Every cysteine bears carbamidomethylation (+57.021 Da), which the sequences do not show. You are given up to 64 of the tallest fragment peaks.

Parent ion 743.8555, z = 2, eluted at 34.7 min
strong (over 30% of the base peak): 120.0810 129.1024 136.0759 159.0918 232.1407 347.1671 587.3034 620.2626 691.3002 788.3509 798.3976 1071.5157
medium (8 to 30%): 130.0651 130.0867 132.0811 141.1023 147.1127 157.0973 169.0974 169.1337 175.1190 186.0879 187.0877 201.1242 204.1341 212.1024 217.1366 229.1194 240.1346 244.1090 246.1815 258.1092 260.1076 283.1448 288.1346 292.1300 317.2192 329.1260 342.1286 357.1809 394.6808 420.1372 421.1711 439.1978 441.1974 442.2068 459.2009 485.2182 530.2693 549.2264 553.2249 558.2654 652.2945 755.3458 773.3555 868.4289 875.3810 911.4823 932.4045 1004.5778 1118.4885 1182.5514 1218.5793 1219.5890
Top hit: [Carbamyl]-LMQCLPNPEDVK [probable]
Precursor error: +0.6 ppm; Share of listed intensity explained: 27%; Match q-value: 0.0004; Protein: C4b-binding protein alpha chain (C4BPA, P04003)
Ion assignments:
* 129.1024 = a1+
* 130.0867 = y1-NH3+
* 147.1127 = y1+
* 157.0973 = b1+
* 246.1815 = y2+
* 288.1346 = b2+
* 342.1286 = int PED
* 420.1372 = int MQC
* 441.1974 = int PEDV
* 485.2182 = int CLPN
* 553.2249 = int PNPED
* 587.3034 = y5+
* 652.2945 = int PNPEDV
* 798.3976 = y7+
* 911.4823 = y8+
* 1071.5157 = y9+
* 1182.5514 = y10-NH3+

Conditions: Sample from Homo sapiens. Recorded for this sample: material: serum; clinical group: HLA-conferred type 1 diabetes risk. Proteins were proteolysed with trypsin. The peptide ions were fragmented by HCD; the mass spectrometer was Q Exactive HF.